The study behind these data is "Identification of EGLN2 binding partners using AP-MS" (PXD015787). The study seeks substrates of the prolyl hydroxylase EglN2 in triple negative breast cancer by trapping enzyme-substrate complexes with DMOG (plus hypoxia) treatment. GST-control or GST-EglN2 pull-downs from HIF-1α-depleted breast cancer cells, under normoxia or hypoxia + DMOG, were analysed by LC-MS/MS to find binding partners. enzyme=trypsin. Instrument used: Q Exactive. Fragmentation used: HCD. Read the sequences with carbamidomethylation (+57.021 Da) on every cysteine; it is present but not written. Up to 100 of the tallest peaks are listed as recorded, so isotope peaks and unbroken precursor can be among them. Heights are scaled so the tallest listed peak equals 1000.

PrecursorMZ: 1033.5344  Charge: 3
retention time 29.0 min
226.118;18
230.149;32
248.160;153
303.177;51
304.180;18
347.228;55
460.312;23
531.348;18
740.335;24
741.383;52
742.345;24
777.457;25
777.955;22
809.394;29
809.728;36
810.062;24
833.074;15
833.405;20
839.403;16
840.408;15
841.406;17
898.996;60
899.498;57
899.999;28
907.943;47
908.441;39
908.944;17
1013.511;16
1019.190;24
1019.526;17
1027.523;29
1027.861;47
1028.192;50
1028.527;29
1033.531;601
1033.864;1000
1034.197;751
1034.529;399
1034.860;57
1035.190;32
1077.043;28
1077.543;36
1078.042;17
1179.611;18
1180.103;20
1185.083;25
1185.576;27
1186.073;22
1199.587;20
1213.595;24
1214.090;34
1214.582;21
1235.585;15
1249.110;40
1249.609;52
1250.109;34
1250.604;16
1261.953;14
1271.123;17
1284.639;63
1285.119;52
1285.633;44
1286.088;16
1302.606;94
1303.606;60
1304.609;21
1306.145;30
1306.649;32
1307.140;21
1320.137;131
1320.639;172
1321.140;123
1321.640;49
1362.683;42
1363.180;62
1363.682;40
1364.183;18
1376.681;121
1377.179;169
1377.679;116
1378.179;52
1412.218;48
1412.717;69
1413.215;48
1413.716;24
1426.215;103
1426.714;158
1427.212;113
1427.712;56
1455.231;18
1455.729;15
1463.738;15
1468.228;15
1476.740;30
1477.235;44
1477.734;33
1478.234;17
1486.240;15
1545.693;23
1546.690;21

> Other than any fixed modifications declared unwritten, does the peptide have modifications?
Nope.

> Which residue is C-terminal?
Lysine (K).

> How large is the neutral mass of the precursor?
The m/z less the proton mass (1.00728), all multiplied by 3, is 3097.581 Da.

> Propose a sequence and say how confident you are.
TASPLRDGFGGQDGGELRPLQSEGAAALVTK
ID confidence: 0.99

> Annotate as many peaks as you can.
mz,ion
230.149,y2-H2O
248.160,y2
347.228,y3
460.312,y4
531.348,y5
741.383,b7
777.457,y15^2
777.955,y15^2 13C
898.996,y18^2
899.498,y18^2 13C
899.999,y18^2 13C2
907.943,b18^2
908.441,b18^2 13C
908.944,b18^2 13C2
1027.523,precursor-H2O^3
1027.861,precursor-H2O^3 13C
1028.192,precursor-H2O^3 13C2
1028.527,precursor-H2O^3 13C3
1033.531,precursor^3
1033.864,precursor^3 13C
1034.197,precursor^3 13C2
1034.529,precursor^3 13C3
1077.043,b21^2
1077.543,b21^2 13C
1078.042,b21^2 13C2
1179.611,y24^2
1180.103,y24^2 13C
1185.083,b23^2
1185.576,b23^2 13C
1186.073,b23^2 13C2
1213.595,b24^2
1214.090,b24^2 13C
1214.582,b24^2 13C2
1249.110,b25^2
1249.609,b25^2 13C
1250.109,b25^2 13C2
1250.604,b25^2 13C3
1284.639,b26^2
1302.606,b13
1303.606,b13 13C
1304.609,b13 13C2
1306.145,y26-H2O^2
1306.649,y26-H2O^2 13C
1307.140,y26-H2O^2 13C2
1320.137,b27^2
1320.639,b27^2 13C
1321.140,b27^2 13C2
1321.640,b27^2 13C3
1362.683,y27-H2O^2
1363.180,y27-H2O^2 13C
1363.682,y27-H2O^2 13C2
1364.183,y27-H2O^2 13C3
1376.681,b28^2
1377.179,b28^2 13C
1377.679,b28^2 13C2
1378.179,b28^2 13C3
1426.215,b29^2
1426.714,b29^2 13C
1427.212,b29^2 13C2
1427.712,b29^2 13C3
1476.740,b30^2
1477.235,b30^2 13C
1477.734,b30^2 13C2
1478.234,b30^2 13C3
1545.693,b16
1546.690,b16 13C

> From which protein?
Prolyl hydroxylase EGLN2 (EGLN2, Q96KS0), residues 72 to 102.

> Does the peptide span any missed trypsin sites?
1 (after R6).

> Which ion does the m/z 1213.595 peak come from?
Peak m/z 1213.595 -> b24^2: the first 24 residues (TASPLRDGFGGQDGGELRPLQSEG), charge 2+.

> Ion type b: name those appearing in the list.
b7, b13, b16, b18, b21, b23, b24, b25, b26, b27, b28, b29 and b30.